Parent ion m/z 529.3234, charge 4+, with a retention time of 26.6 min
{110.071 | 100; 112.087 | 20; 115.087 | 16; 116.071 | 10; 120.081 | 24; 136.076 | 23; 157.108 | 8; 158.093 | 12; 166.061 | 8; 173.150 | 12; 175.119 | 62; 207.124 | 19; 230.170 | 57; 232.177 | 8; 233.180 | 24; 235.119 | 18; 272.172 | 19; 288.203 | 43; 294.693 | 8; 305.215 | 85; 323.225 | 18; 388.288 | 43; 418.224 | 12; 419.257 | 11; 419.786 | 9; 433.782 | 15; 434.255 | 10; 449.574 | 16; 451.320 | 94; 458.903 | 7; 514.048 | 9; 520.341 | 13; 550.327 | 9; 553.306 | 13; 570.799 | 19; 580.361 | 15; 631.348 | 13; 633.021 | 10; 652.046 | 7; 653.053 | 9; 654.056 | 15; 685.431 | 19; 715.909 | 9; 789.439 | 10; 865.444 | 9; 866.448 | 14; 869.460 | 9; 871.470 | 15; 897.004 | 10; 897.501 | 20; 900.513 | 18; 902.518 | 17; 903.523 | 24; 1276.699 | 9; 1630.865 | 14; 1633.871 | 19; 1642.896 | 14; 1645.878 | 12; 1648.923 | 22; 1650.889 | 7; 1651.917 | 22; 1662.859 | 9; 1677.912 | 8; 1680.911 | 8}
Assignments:
m/z 110.071: imm(H)
m/z 112.087: imm(R-NH3)
m/z 136.076: imm(Y)
m/z 294.693: y2++
m/z 305.215: tag ion
m/z 451.320: y1+
m/z 685.431: y3+
Possible identities:
1. [+304.2071]-K[+304.2071]MEIYRPHK[+304.2071] - 0.90
Modified residues: a TMTpro tag on the N-terminus, a TMTpro tag on K1 and a TMTpro tag on K9 | Intensity explained: 28% | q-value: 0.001 | Precursor neutral mass: 2113.264 Da

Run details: Taxonomy: Homo sapiens. Sample conditions: strain: LNCaP; material: nuclear lysate. Digestion: trypsin. Mass spectrometer: Orbitrap Exploris 480. Fragmentation method: HCD.